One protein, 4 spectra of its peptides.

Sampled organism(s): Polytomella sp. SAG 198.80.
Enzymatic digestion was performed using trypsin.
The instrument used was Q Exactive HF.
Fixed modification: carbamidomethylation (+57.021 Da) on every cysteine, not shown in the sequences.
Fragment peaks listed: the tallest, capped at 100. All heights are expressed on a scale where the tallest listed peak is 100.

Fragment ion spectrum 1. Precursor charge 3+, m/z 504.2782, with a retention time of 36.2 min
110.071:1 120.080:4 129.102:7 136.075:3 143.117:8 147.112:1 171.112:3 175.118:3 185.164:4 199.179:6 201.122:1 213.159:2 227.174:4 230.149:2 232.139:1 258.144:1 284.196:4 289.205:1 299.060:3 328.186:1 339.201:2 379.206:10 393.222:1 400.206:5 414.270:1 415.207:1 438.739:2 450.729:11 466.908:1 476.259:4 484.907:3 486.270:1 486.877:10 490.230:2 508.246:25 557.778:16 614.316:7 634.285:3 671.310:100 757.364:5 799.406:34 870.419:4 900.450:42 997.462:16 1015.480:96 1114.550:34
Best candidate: GLLLVDTKYEFGR
Conf.: high, 99%
Fragment matches:
m/z 175.12: y1
m/z 232.14: y2
m/z 379.21: y3
m/z 508.25: y4
m/z 671.31: y5
m/z 799.41: y6
m/z 400.21: y6²⁺
m/z 900.45: y7
m/z 450.73: y7²⁺
m/z 1015.48: y8
m/z 1114.55: y9
m/z 557.78: y9²⁺
m/z 614.32: y10²⁺
m/z 171.11: b2
m/z 284.20: b3
m/z 997.46: y8-H2O
m/z 143.12: a2
m/z 185.16: LV-CO internal
m/z 199.18: LL-CO internal
m/z 213.16: LV internal
m/z 227.17: LL internal
m/z 230.15: TK internal
m/z 328.19: LVD internal
m/z 120.08: imm(F)
m/z 136.08: imm(Y)

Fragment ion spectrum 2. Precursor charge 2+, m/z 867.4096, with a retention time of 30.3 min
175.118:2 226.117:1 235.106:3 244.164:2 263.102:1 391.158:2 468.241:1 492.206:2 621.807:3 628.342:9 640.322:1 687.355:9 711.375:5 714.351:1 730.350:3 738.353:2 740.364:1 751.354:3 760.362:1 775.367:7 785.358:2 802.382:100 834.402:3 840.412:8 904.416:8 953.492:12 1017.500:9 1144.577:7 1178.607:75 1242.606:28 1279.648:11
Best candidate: DFQTPQLEM[Oxidation]PLQDR
Conf.: high, 99%
Fragment matches:
m/z 175.12: y1
m/z 628.34: y5
m/z 775.37: y6
m/z 904.42: y7
m/z 1017.50: y8
m/z 1242.61: y10
m/z 621.81: y10²⁺
m/z 263.10: b2
m/z 391.16: b3
m/z 492.21: b4
m/z 711.38: y6-CH4SO
m/z 840.41: y7-CH4SO
m/z 1178.61: y10-CH4SO
m/z 1279.65: y11-CH4SO
m/z 235.11: a2
m/z 468.24: PQLE internal

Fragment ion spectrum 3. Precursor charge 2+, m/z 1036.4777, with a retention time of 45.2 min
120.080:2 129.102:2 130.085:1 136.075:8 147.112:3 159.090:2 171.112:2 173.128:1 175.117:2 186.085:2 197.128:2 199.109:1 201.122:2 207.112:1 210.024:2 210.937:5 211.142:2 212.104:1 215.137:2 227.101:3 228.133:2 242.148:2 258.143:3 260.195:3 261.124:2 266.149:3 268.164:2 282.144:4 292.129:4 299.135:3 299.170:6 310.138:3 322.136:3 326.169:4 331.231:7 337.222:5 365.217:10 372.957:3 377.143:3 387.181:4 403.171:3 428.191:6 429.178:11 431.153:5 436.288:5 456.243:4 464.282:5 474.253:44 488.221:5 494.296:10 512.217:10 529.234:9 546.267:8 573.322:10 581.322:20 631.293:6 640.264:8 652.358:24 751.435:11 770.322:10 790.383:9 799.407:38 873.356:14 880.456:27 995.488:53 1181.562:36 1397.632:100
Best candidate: QGLM[Oxidation]TQSEWDEVASYALK
Conf.: high, 99%
Fragment matches:
m/z 147.11: y1
m/z 260.20: y2
m/z 331.23: y3
m/z 494.30: y4
m/z 581.32: y5
m/z 652.36: y6
m/z 751.44: y7
m/z 880.46: y8
m/z 995.49: y9
m/z 1181.56: y10
m/z 1397.63: y12
m/z 186.09: b2
m/z 299.17: b3
m/z 129.10: y1-H2O
m/z 130.09: y1-NH3
m/z 282.14: b3-NH3
m/z 428.19: b4-H2O
m/z 429.18: b4-NH3
m/z 529.23: b5-H2O
m/z 873.36: b8-H2O
m/z 171.11: GL internal
m/z 258.14: VAS internal
m/z 261.12: LM[Oxidation] internal
m/z 322.14: ASY internal
m/z 377.14: M[Oxidation]TQ internal
m/z 387.18: EVAS internal
m/z 431.15: EWD internal
m/z 136.08: imm(Y)
m/z 159.09: imm(W)

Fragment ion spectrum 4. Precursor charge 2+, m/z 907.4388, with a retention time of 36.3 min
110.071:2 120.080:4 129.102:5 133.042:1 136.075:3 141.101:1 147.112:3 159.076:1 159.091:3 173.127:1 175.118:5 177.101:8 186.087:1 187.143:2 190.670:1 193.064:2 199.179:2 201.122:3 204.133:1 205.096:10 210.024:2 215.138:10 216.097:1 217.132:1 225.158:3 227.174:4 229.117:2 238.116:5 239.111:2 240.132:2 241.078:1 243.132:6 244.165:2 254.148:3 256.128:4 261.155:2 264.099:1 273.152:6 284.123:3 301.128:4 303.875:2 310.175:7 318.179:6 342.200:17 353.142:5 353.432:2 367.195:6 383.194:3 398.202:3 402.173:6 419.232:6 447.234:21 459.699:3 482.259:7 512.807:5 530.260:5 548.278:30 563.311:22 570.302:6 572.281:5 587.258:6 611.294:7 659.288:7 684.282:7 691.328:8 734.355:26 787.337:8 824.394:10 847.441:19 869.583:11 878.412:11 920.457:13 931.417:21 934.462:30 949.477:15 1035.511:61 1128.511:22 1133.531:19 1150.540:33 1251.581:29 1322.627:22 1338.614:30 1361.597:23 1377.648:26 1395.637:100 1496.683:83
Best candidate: GFLTGSTDTSLWTHYK
Conf.: high, 99%
Fragment matches:
m/z 147.11: y1
m/z 310.18: y2
m/z 447.23: y3
m/z 548.28: y4
m/z 734.36: y5
m/z 847.44: y6
m/z 934.46: y7
m/z 1035.51: y8
m/z 1150.54: y9
m/z 1251.58: y10
m/z 1338.61: y11
m/z 1395.64: y12
m/z 1496.68: y13
m/z 205.10: b2
m/z 318.18: b3
m/z 419.23: b4
m/z 129.10: y1-H2O
m/z 530.26: y4-H2O
m/z 1133.53: y9-NH3
m/z 1377.65: y12-H2O
m/z 177.10: a2
m/z 159.08: TG internal
m/z 173.13: SL-CO internal
m/z 187.14: LT-CO internal
m/z 201.12: SL internal
m/z 215.14: LT internal
m/z 239.11: TH internal
m/z 261.16: FL internal
m/z 301.13: HY internal
m/z 402.17: THY internal
m/z 110.07: imm(H)
m/z 120.08: imm(F)
m/z 136.08: imm(Y)
m/z 159.09: imm(W)

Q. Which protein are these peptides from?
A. Phosphoribosylaminoimidazole-succinocarboxamide synthase, chloroplastic (PPAR00522_LOCUS7630, A0A7S0UT39, Polytomella parva).

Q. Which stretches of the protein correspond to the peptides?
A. GFLTGSTDTSLWTHYK (154-169), QGLMTQSEWDEVASYALK (216-233), GLLLVDTKYEFGR (246-258), DFQTPQLEMPLQDR (344-357).

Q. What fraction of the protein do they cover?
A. Sequence coverage: 61/372 residues, 16%.